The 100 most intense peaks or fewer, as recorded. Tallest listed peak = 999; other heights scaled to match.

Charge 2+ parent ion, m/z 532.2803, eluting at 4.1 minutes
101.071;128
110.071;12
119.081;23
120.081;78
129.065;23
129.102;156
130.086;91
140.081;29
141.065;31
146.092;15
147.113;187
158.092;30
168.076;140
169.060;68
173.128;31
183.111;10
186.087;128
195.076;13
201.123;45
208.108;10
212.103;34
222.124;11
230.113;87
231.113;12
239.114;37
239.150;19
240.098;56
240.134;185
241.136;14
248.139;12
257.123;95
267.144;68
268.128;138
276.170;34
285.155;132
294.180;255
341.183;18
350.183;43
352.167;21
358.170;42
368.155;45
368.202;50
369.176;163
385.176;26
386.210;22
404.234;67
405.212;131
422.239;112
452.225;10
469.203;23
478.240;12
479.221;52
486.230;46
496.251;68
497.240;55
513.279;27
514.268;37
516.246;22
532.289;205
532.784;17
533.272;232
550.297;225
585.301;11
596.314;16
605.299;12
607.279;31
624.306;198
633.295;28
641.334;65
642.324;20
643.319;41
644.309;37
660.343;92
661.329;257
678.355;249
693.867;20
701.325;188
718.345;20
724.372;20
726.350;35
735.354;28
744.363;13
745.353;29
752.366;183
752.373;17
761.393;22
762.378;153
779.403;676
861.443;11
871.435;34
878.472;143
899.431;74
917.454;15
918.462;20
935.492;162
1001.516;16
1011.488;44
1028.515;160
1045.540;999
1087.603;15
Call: QGVTQQQFK - high, 99%
Formula: C46H74N14O15
Calculated mass: 1062.5458 Da
Mass error: +0.2 ppm
Bond coverage: 8 of 8
Precursor neutral mass: 1062.546 Da
Annotated peaks:
y1 147.11
y2 294.18
y3 422.24
y4 550.30
y5 678.36
y6 779.40
y7 878.47
y8 935.49
b2 186.09
b3 285.16
b6 642.32
b8 917.45
y1-H2O 129.10
y1-NH3 130.09
y2-H2O 276.17
y3-NH3 405.21
y4-H2O 532.29
y5-NH3 661.33
y6-H2O 761.39
y6-NH3 762.38
y7-NH3 861.44
y8-NH3 918.46
b2-H2O 168.08
b2-NH3 169.06
b3-H2O 267.14
b3-NH3 268.13
b4-NH3 369.18
b5-H2O 496.25
b6-H2O 624.31
b7-H2O 752.37
b8-H2O 899.43
a1 101.07
a2 158.09
int(VT-CO) 173.13
int(VT-H2O) 183.11
int(VT) 201.12
int(TQ-H2O) 212.10
int(TQ) 230.11
int(QQ) 257.12
int(TQQ) 358.17
int(TQQQ) 486.23
immonium F 120.08
int(TQ) M+1 231.11

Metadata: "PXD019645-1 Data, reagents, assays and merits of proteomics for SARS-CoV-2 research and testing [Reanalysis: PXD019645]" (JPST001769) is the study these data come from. Protein digestion was performed with trypsin. The mass spectrometer used for acquisition was Orbitrap Fusion Lumos.